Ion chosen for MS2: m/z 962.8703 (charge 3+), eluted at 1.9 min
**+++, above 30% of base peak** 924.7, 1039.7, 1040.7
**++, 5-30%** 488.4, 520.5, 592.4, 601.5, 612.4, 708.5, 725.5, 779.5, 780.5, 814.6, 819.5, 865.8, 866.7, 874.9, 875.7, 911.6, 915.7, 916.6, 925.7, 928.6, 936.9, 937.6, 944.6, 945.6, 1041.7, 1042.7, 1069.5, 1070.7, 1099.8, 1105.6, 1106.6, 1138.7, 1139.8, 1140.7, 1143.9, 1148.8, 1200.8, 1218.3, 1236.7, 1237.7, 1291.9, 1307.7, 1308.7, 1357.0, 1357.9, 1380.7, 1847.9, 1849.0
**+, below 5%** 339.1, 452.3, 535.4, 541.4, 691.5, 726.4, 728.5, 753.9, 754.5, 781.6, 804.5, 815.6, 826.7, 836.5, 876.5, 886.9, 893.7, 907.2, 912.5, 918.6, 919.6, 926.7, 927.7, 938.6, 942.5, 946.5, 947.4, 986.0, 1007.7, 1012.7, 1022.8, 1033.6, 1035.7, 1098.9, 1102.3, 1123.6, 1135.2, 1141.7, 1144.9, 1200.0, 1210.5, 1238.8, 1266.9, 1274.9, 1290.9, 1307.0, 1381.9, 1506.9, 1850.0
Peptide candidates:
1. (+26.02)-AQILQQAGTSVLAQANQVPQNVLSLLR [85%]
Mods: an acetaldehyde adduct on the N-terminus; Matched intensity: 54%; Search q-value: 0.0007; Precursor neutral mass: 2885.589 Da
Peak identities: {"y(4)": 488.4, "y(5)": 601.5, "y(7)": 814.6, "y(9)": 1039.7, "y(9)++": 520.5, "y(10)": 1138.7, "y(11)": 1266.9, "y(23)++": 1218.3, "y(24)++": 1274.9, "b(4)": 452.3, "b(6)": 708.5, "b(7)": 779.5, "b(8)": 836.5, "b(9)": 937.6, "b(11)": 1123.6, "b(12)": 1236.7, "b(13)": 1307.7, "b(15)": 1506.9, "b(18)": 1847.9, "b(18)++": 924.7, "b(22)++": 1143.9, "b(26)++": 1357.0, "b(8)-NH3": 819.5, "b(11)-H2O": 1105.6, "b(18)-H2O++": 915.7, "b(7) iso1": 780.5, "y(7) iso1": 815.6, "b(9) iso1": 938.6, "y(9) iso1": 1040.7, "y(10) iso1": 1139.8, "b(12) iso1": 1237.7, "b(13) iso1": 1308.7, "b(18) iso1": 1849.0}

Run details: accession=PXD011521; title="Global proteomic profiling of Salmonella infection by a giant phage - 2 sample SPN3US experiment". Digested with trypsin. The instrument used was LTQ Orbitrap Velos. Fragment tolerance: 0.5 m/z.